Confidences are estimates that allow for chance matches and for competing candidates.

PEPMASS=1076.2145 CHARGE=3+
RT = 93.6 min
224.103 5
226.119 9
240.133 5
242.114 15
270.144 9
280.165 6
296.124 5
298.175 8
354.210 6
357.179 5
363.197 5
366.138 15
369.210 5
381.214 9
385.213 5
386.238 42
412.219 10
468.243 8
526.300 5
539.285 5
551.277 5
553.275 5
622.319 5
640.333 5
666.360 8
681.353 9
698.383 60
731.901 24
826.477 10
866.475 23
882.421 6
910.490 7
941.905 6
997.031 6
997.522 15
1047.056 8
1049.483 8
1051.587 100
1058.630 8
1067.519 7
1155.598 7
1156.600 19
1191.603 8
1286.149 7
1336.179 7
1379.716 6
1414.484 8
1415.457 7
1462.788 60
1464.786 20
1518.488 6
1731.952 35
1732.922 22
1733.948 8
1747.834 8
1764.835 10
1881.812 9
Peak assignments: 226.119 (PQ internal) | 240.133 (PAA internal) | 242.114 (b3-H2O) | 270.144 (PAT internal) | 280.165 (SPL-H2O internal) | 298.175 (SPL internal) | 357.179 (b4) | 369.210 (y4-NH3) | 386.238 (y4) | 412.219 (PSNI internal) | 526.300 (y10 2+) | 539.285 (b6-H2O) | 640.333 (b7-H2O) | 666.360 (PQKPSQ internal) | 681.353 (y7-NH3) | 698.383 (y7) | 731.901 (y14 2+) | 826.477 (y8) | 866.475 (y17 2+) | 997.031 (y20 2+) | 1051.587 (y10) | 1155.598 (y23 2+) | 1462.788 (y14) | 1731.952 (y17) | 1764.835 (b19)
Peptide: ATSPLSTSTASMVSSSPATPSNIPQKPSQPAAK, probability 90%
Elemental formula: C136H228N38O50S | Intensity explained: 64% | Bonds covered: 9 of 32 | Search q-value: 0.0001 | Residues whose order the peaks leave open: A1-P4, L5-A10, S11-V13, P17-T19, P20-I23, P24-Q25, P27-Q29, P30-K33

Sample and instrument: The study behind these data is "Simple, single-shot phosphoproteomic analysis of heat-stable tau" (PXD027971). Species listed for the study: Macaca mulatta and Rattus norvegicus. Conditions of this sample: material: dorsolateral prefrontal cortex; time: 28.6 years of age; age group: aged; extract: heat-stable fraction, total lysate (unenriched). Digestion: trypsin. Measurements were performed with Q Exactive as the instrument.